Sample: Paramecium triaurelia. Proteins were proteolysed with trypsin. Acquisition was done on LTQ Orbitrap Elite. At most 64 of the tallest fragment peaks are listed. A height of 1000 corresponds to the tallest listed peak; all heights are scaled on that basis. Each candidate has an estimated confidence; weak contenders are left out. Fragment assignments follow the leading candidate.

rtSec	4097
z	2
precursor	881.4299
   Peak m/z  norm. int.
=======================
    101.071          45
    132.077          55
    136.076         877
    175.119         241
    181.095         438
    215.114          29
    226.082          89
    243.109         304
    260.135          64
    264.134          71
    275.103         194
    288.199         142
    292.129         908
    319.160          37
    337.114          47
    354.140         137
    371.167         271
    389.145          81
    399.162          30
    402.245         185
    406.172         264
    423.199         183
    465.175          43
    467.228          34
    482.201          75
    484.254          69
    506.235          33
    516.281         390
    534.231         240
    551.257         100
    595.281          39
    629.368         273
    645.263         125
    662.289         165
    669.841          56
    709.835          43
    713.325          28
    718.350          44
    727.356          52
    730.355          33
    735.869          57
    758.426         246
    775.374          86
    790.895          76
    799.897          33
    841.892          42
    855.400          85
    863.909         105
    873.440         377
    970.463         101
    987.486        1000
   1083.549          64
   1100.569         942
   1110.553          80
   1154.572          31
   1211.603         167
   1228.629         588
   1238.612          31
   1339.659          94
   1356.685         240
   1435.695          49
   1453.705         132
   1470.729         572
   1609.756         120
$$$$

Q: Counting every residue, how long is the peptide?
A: Peptide length = 14 residues.

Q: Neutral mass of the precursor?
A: 1760.845 Da [(m/z − 1.00728) × 2].

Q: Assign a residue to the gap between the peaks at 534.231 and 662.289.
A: A residue mass of 128.059, that of glutamine (Q), matches the observed gap of 128.058.

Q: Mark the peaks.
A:
imm. Q 101.071
imm. Y 136.076
y1 175.119
int(QN-CO) 215.114
int(QN) 243.109
a2 264.134
b2-NH3 275.103
b2 292.129
int(QNQ) 371.167
b3-NH3 389.145
y3 402.245
b3 406.172
int(NQQL) 484.254
a4 506.235
b4 534.231
y5 629.368
b5-NH3 645.263
b5 662.289
y11-H2O^2 669.841
y12-NH3^2 727.356
y12^2 735.869
b6 775.374
y13-H2O^2 790.895
y13^2 799.897
y7 873.440
y8-NH3 970.463
y8 987.486
y9-NH3 1083.549
y9 1100.569
y10-NH3 1211.603
y10 1228.629
y11-NH3 1339.659
y11 1356.685
y12-NH3 1453.705
y12 1470.729

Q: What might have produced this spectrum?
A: YQNQQLNDELNNLR - 99%

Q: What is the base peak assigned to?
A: m/z 987.486 is due to y8, that is, the last 8 residues (NDELNNLR), charge 1+.

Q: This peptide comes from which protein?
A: Uncharacterized protein (POCTA_138.1.T0390304, A0A8S1U806, Paramecium octaurelia), residues 510 to 523.

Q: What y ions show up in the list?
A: y1, y3, y5, y7, y8, y9, y10, y11, y12 and y13.

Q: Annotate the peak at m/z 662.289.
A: Identity of m/z 662.289: b5 - the first 5 residues (YQNQQ), charge 1+.